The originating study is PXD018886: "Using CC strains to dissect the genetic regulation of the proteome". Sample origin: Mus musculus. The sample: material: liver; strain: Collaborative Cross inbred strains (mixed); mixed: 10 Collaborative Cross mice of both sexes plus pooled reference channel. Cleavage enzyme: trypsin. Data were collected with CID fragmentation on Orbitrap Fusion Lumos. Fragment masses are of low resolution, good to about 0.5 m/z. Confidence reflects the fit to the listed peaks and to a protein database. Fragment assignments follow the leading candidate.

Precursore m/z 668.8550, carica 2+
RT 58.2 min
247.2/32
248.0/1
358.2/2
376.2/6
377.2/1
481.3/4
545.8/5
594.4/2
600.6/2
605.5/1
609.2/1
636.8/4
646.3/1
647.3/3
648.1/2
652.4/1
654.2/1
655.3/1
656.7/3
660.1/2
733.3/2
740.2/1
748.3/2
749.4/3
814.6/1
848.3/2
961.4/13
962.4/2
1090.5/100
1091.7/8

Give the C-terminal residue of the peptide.
Methionine, M.

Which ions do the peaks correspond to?
y2 +PM 247.2
y3 +E 376.2
b4 733.3
b6 +DI 961.4
b7 +E 1090.5
prec-H2O++ 660.1
y3 iso1 377.2
b6 iso1 962.4
b7 iso1 1091.7

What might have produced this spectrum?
{"[TMT6plex]-IVYQDIEPM": "99%"}

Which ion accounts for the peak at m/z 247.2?
Assignment for m/z 247.2: y2, i.e. the last 2 residues (PM), charge 1+.